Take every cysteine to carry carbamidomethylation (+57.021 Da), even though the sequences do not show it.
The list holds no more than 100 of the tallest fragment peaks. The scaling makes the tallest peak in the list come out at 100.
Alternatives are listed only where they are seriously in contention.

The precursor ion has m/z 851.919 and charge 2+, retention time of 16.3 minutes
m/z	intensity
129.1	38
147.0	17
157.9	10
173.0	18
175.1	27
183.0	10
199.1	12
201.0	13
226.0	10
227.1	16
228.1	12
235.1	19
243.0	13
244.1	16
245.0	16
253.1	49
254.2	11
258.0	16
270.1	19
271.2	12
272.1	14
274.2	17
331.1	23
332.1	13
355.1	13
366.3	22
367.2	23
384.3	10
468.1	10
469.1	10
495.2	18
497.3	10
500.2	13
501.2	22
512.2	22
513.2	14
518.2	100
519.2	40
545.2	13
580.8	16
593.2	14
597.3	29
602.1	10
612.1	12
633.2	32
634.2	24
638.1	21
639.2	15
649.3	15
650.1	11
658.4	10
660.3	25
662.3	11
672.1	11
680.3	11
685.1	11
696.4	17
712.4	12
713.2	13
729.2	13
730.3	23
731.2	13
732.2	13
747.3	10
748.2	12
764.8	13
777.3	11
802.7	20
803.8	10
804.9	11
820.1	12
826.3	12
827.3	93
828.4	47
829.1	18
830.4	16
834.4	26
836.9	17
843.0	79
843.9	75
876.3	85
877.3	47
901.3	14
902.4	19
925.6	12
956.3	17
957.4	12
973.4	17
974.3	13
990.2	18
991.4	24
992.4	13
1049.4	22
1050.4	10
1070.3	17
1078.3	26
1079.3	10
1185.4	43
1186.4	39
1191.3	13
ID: IRIELSN(+0.98)ENDQQSR - 0.95
Modifications: deamidation on N7; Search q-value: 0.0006; Protein: Eukaryotic initiation factor 4B (eIF4B, Q7PLL3); Protein's organism: Drosophila melanogaster
Labelled peaks: 175.1 -> y1+ | 245.0 -> y2-NH3+ | 253.1 -> b2-NH3+ | 270.1 -> b2+ | 355.1 -> a3+ | 495.2 -> b4-NH3+ | 512.2 -> b4+ | 518.2 -> y4+ | 519.2 -> y4+ M+1 | 633.2 -> y5+ | 712.4 -> b6+ | 729.2 -> y6-H2O+ | 747.3 -> y6+ | 827.3 -> b7+ | 828.4 -> b7+ M+1 | 843.0 -> precursor-H2O++ | 876.3 -> y7+ | 877.3 -> y7+ M+1 | 991.4 -> y8+ | 992.4 -> y8+ M+1 | 1078.3 -> y9+ | 1079.3 -> y9+ M+1 | 1185.4 -> b10+ | 1186.4 -> b10+ M+1 | 1191.3 -> y10+

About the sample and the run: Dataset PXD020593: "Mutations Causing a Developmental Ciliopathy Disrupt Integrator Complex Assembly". Organisms in this study: Drosophila melanogaster and Homo sapiens. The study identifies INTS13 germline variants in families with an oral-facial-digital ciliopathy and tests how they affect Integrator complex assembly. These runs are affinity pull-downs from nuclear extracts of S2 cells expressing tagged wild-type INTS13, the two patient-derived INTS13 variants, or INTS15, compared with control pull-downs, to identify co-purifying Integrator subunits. Sample details: strain: S2. Digestion was done with trypsin. Acquisition instrument: Orbitrap Fusion. Low-resolution MS/MS; allow 0.5 m/z on fragment masses.